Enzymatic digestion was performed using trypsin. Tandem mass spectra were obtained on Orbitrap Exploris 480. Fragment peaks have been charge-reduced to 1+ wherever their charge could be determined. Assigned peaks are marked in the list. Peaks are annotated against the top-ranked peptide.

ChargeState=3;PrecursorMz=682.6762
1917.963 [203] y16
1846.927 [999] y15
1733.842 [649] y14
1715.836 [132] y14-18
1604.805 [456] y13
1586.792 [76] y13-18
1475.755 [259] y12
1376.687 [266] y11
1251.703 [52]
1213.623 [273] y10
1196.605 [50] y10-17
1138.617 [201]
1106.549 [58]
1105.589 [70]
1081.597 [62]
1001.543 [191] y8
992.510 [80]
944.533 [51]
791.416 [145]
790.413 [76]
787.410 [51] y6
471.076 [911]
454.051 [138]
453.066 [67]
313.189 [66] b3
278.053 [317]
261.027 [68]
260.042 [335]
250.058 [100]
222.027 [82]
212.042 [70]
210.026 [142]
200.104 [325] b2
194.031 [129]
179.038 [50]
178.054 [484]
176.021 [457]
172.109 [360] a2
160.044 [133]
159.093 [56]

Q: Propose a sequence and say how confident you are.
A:
* [+57.0215]-AALEEVYPDLTPEETRR - 85%

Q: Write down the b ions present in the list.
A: b2 and b3.